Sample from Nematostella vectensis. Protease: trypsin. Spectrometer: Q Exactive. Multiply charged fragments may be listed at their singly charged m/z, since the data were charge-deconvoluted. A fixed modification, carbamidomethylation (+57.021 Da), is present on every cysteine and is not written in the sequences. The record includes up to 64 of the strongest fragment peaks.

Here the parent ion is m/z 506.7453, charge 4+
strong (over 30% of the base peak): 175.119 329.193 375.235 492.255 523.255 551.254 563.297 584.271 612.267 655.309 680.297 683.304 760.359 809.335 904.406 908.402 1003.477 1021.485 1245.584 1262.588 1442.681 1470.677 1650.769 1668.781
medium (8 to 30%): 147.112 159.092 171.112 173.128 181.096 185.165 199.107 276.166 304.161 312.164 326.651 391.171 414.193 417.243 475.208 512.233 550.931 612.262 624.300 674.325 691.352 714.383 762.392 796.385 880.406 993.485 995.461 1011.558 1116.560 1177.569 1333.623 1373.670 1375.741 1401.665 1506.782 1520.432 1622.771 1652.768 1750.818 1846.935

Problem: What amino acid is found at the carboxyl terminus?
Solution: It is arginine (R).

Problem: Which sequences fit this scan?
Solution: RPCHEEVIVGSHMYPGR
ID confidence: near certain

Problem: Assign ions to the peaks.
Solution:
175.119 y1
312.164 y3-17
329.193 y3
414.193 b3
492.255 y4
523.255 a4
551.254 b4
624.300 b11-17(2+)
680.297 b5
760.359 y6
809.335 b6
880.406 a7
904.406 y8
908.402 b7
1003.477 y9
1021.485 b8
1116.560 y10
1177.569 b10
1373.670 a12
1401.665 b12

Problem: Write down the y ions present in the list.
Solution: y1, y3, y4, y6, y8, y9 and y10.

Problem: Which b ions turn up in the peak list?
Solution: b3, b4, b5, b6, b7, b8, b10 and b12.

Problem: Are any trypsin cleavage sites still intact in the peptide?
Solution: Zero missed sites.